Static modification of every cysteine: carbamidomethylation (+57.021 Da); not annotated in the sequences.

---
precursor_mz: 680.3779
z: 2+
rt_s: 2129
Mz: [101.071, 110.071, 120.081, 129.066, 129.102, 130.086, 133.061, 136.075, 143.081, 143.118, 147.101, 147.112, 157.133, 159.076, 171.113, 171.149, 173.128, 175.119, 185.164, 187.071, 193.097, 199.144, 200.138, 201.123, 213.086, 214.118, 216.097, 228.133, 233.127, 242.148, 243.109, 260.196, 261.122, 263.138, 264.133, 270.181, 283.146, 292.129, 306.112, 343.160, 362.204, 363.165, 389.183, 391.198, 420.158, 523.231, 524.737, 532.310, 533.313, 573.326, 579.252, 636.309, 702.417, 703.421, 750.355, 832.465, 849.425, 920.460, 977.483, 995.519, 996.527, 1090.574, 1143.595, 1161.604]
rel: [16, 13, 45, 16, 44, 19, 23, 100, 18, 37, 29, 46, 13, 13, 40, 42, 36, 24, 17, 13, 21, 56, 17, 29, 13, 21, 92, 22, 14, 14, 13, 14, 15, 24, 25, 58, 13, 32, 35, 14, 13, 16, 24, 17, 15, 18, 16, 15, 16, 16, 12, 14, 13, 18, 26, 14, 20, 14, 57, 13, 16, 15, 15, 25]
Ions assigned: y1 +R = 175.119 | y4 +SCT = 523.231 | y5 +L = 636.309 | y6 +N = 750.355 | y7 +V = 849.425 | y8 +A = 920.460 | y9 +G = 977.483 | y10 +L = 1090.574 | y11 +A = 1161.604 | b2 +VV = 199.144 | b3 +A = 270.181 | y11-H2O = 1143.595 | a2 = 171.149 | int GAV = 228.133 | int ALG = 242.148
Call: VVALGAVNLSCTR - firm, 99%
Modified residues: only the fixed ones
Matched intensity: 27%
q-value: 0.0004
Neutral mass: 1358.741 Da
Cleavage: one end was not made by the enzyme
Order not shown by the fragments: S10-T12

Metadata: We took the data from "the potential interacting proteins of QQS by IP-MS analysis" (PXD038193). Source organism: Arabidopsis thaliana. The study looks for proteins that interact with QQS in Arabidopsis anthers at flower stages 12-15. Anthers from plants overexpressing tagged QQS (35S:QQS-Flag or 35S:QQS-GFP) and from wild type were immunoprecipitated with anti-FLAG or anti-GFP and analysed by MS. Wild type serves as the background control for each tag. The sample: material: anthers; time: flower stage 12-15; genotype: QQS overexpression (35S:QQS-GFP); extract: anti-GFP immunoprecipitation. Protease: trypsin. The spectra come from LTQ, and fragmentation was by HCD.